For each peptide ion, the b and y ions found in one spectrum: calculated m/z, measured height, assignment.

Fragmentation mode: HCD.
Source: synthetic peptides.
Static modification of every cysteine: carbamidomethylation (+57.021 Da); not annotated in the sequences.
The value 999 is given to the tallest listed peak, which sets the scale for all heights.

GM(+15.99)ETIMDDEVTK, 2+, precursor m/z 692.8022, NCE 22
147.113 121 y1
205.064 297 b2
248.160 110 y2
334.107 216 b3
435.154 187 b4
476.271 43 y4
548.238 206 b5
590.774 38 y10^2
591.298 64 y5
664.291 70 y11^2
679.279 48 b6
706.325 271 y6
837.366 999 y7
950.450 387 y8
1051.498 356 y9
1137.444 41 b10
1180.540 407 y10

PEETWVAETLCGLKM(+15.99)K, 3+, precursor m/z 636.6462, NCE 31
147.113 386 y1
227.103 999 b2
268.167 89 y4^2
294.148 273 y2
356.145 754 b3
376.693 293 y6^2
422.243 244 y3
433.235 142 y7^2
457.193 307 b4
483.759 293 y8^2
548.280 136 y9^2
583.799 394 y10^2
592.349 368 y5
633.333 426 y11^2
643.272 512 b5
726.373 273 y12^2
742.341 545 b6
752.379 938 y6
776.897 372 y13^2
813.378 279 b7
841.418 704 y14^2
865.463 343 y7
905.939 440 y15^2
942.420 184 b8
966.511 311 y8
1043.468 93 b9
1095.554 253 y9
1166.591 353 y10

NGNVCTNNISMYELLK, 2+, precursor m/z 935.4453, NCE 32
147.113 323 y1
172.072 659 b2
260.197 278 y2
286.115 999 b3
373.281 213 y3
385.183 416 b4
502.324 191 y4
665.387 297 y5
796.427 201 y6
883.459 736 y7
996.543 194 y8
1110.586 189 y9
1224.629 240 y10
1325.677 456 y11
1485.708 585 y12
1584.776 98 y13

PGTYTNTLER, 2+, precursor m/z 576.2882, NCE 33
155.081 578 b2
175.119 270 y1
256.129 423 b3
304.162 67 y2
417.246 78 y3
419.193 65 b4
499.251 27 y8^2
520.240 24 b5
632.336 331 y5
733.384 853 y6
896.447 604 y7
997.495 489 y8
1054.516 999 y9

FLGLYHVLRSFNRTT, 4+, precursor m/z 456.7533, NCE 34
221.113 12 y2
261.160 58 b2
318.181 15 b3
377.214 57 y3
410.895 476 y10^3
441.233 45 y7^2
465.249 266 y11^3
491.257 46 y4
497.775 250 y8^2
502.944 59 y12^3
521.951 339 y13^3
547.309 697 y9^2
559.646 80 y14^3
594.329 18 b5
615.839 999 y10^2
638.326 35 y5
667.374 23 b11^2
697.370 951 y11^2
725.358 73 y6
753.912 110 y12^2
782.423 389 y13^2

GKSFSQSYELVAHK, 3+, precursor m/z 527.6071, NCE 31
147.113 379 y1
186.124 587 b2
227.642 38 y4^2
273.156 111 b3
284.172 418 y2
348.706 59 y6^2
355.209 630 y3
361.677 89 b7^2
430.237 196 y7^2
454.277 752 y4
473.753 147 y8^2
507.256 145 b5
537.783 88 y9^2
564.272 52 b10^2
567.361 942 y5
581.299 319 y10^2
635.315 333 b6
654.833 102 y11^2
696.404 999 y6
698.349 556 y12^2
722.347 526 b7
859.467 418 y7
885.410 165 b8
946.499 402 y8
1014.453 196 b9
1127.537 91 b10
1161.590 93 y10

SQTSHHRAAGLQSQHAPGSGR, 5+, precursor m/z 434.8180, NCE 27
160.090 9 y3^2
175.119 13 y1
216.098 110 b2
232.140 24 y2
237.127 246 y5^2
272.646 31 y6^2
317.146 12 b3
319.172 59 y3
341.175 108 y7^2
345.169 28 b10^3
376.194 137 y4
417.702 23 b7^2
425.550 18 b12^3
448.720 239 y9^2
453.220 14 b8^2
473.247 999 y5
488.739 37 b9^2
498.262 20 y15^3
512.750 108 y10^2
517.250 540 b10^2
542.933 44 b15^3
543.949 68 y16^3
544.284 250 y6
566.612 40 b16^3
573.792 309 b11^2
589.635 26 y17^3
597.802 16 y12^2
637.821 93 b12^2
681.337 98 b13^2
681.343 98 y7
745.366 49 b14^2

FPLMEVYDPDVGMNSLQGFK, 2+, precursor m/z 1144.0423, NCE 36
147.113 194 y1
245.128 999 b2
351.203 376 y3
358.213 512 b3
479.261 373 y4
489.253 245 b4
592.345 207 y5
618.296 311 b5
679.377 218 y6
981.482 539 y9
1080.551 354 y10
1292.630 701 y12
1570.721 152 y14

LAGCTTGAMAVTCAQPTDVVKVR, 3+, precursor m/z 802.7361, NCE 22
185.128 565 b2
242.150 158 b3
402.181 244 b4
457.277 307 y8^2
503.228 88 b5
521.306 56 y9^2
604.276 78 b6
687.364 200 y12^2
736.898 170 y13^2
772.417 286 y14^2
837.937 298 y15^2
863.375 125 b9
873.456 253 y16^2
901.966 757 y17^2
913.547 435 y8
934.412 114 b10
952.490 712 y18^2
1003.014 966 y19^2
1033.480 107 b11
1083.029 145 y20^2
1111.540 999 y21^2
1147.058 193 y22^2